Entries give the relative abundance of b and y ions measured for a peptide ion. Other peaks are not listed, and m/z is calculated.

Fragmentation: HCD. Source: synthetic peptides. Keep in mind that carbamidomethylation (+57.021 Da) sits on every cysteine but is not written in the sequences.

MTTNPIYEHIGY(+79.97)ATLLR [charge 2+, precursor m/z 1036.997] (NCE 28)
175.12 170 y1
233.10 50 b2
288.20 70 y2
448.19 70 b4
545.24 40 b5
708.34 50 y11^2+
813.41 999 y13^2+
816.40 50 y6
821.39 50 b7
870.43 280 y14^2+
873.42 500 y7
920.95 220 y15^2+
971.48 40 y16^2+
986.51 260 y8
1087.49 160 b9
1123.57 470 y9
1200.57 140 b10
1252.61 230 y10
1415.67 390 y11
1528.76 50 y12
1625.81 300 y13

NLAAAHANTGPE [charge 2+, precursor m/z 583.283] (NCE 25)
148.06 160 y1
228.13 180 b2
245.11 999 y2
299.17 130 b3
302.13 330 y3
370.21 70 b4
403.18 120 y4
434.20 10 y9^2+
441.25 20 b5
461.23 40 b10^2+
469.72 60 y10^2+
509.76 80 b11^2+
526.26 30 y11^2+
578.30 60 b6
588.26 20 y6
649.34 90 b7
725.32 60 y7
763.38 160 b8
796.36 110 y8
864.43 230 b9
867.40 230 y9
921.45 739 b10
938.43 160 y10

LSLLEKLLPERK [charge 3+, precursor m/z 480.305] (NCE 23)
147.11 40 y1
201.12 260 b2
314.21 30 b3
442.29 30 y7^2+
506.81 170 y8^2+
556.33 30 b5
563.35 380 y9^2+
619.90 949 y10^2+
663.41 999 y11^2+

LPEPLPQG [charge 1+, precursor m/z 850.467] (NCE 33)
204.10 40 y2
211.14 120 b2
301.15 999 y3
340.19 160 b3
414.23 40 y4
437.24 220 b4
511.29 240 y5
550.32 230 b5
737.38 60 y7
775.43 20 b7

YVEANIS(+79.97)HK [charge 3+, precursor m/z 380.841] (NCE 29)
147.11 999 y1
263.14 929 b2
284.17 629 y2
375.17 190 y6^2+
392.18 440 b3
451.17 400 y3
749.33 300 y6

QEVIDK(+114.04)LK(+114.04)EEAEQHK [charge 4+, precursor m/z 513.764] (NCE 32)
147.11 599 y1
258.11 350 b2
271.14 460 y4^2+
284.17 470 y2
306.66 280 y5^2+
357.18 160 b3
412.23 220 y3
470.26 130 b4
489.92 200 y10^3+
528.27 559 y11^3+
541.27 649 y4
556.77 999 y8^2+
565.96 300 y12^3+
612.31 809 y5
613.31 859 y9^2+
734.38 390 y10^2+
741.35 649 y6
791.89 739 y11^2+
848.44 280 y12^2+
870.40 849 y7

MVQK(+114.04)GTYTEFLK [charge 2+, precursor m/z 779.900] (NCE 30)
147.11 190 y1
231.12 190 b2
260.20 150 y2
359.17 180 b3
407.27 130 y3
512.25 20 b8^2+
536.31 80 y4
600.82 80 y9^2+
601.31 150 b4
637.36 150 y5
658.33 20 b5
664.85 190 y10^2+
714.38 120 y11^2+
800.42 150 y6
901.47 120 y7
922.45 50 b7
958.49 999 y8
1152.54 20 b9
1200.63 420 y9
1299.60 20 b10
1328.68 110 y10
1427.75 20 y11

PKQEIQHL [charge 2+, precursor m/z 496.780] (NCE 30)
132.10 200 y1
226.15 999 b2
269.16 939 y2
354.21 380 b3
397.22 220 y3
431.23 619 b7^2+
448.25 779 y7^2+
483.26 120 b4
510.30 220 y4
596.34 140 b5
639.35 320 y5
724.40 300 b6
767.40 839 y6
895.50 420 y7

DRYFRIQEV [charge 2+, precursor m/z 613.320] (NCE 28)
118.09 30 y1
247.13 20 y2
272.14 40 b2
369.69 20 b5^2+
426.23 30 b6^2+
435.20 20 b3
490.26 20 b7^2+
554.78 110 b8^2+
555.81 999 y8^2+
582.27 20 b4
644.37 10 y5
738.37 10 b5
791.44 50 y6
954.50 130 y7

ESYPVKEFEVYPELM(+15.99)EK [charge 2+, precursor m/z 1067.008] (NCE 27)
147.11 60 y1
217.08 40 b2
276.16 110 y2
380.15 70 b3
423.19 270 y3
477.20 90 b4
536.27 240 y4
576.27 80 b5
577.28 20 y9^2+
665.32 40 y5
704.36 40 b6
762.37 999 y6
779.38 170 y12^2+
799.37 10 b13^2+
828.91 20 y13^2+
833.40 180 b7
855.92 20 b14^2+
877.44 809 y14^2+
925.43 559 y7
958.97 200 y15^2+
980.47 120 b8
993.96 30 b16^2+
1002.49 110 y16^2+
1024.50 170 y8
1109.52 120 b9
1153.54 180 y9
1208.58 210 b10
1300.61 270 y10
1371.65 290 b11
1429.66 310 y11
1557.75 140 y12
1597.74 70 b13
1656.82 40 y13
1710.83 50 b14
1753.87 60 y14
1857.86 20 b15
1986.90 10 b16

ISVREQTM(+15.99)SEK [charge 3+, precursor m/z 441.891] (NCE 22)
201.12 50 b2
512.74 30 y8^2+
562.27 290 y9^2+
605.79 999 y10^2+
611.27 30 y5

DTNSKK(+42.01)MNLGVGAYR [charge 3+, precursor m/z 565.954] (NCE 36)
175.12 290 y1
217.08 140 b2
338.18 70 y2
358.68 30 b6^2+
409.22 40 y3
466.24 809 y4
565.31 559 y5
622.33 999 y6
683.37 20 y12^2+
716.36 80 b6
735.41 140 y7
740.39 30 y13^2+
847.40 30 b7
849.46 150 y8
961.44 120 b8
980.50 140 y9
1150.60 120 y10

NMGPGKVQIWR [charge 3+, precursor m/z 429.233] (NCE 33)
175.12 360 y1
246.09 260 b2
303.11 40 b3
351.21 20 y5^2+
361.20 370 y2
415.26 180 y6^2+
443.77 210 y7^2+
474.28 390 y3
492.29 739 y8^2+
520.80 729 y9^2+
586.32 80 y10^2+
602.34 759 y4
701.41 999 y5
829.50 140 y6
886.53 490 y7
983.58 30 y8
1040.60 10 y9